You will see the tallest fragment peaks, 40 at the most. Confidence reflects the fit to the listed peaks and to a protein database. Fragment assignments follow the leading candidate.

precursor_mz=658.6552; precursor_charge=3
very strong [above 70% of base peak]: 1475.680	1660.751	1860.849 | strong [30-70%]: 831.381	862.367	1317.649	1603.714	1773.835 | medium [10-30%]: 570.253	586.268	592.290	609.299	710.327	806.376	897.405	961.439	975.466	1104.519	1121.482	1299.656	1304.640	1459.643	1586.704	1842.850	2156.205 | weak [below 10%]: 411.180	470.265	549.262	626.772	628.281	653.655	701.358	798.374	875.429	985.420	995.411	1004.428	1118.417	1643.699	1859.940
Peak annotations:
y14: 1475.68
y15 +Q: 1603.71
y16 +G: 1660.75
y17 +L: 1773.84
y18 +S: 1860.85
y10-18^2: 549.26
y15-17: 1586.70
y16-17: 1643.70
y18-18: 1842.85
Proposed peptide: LSLGQGDSTEAATEERGPR (prob. 90%)
Modified residues: none
Elemental formula: C79H132N26O33
Theoretical neutral mass: 1972.9450 Da
Bonds covered: 5 of 18
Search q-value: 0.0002
Source protein: Protein FAM83H (FAM83H, Q6ZRV2)
Residues: 1002-1020
Organism: Homo sapiens
Residues whose order the peaks leave open: G6-R19

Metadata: organism=Homo sapiens. Sample details: material: esophageal biopsy. Enzyme: trypsin. The data come from timsTOF Pro 2.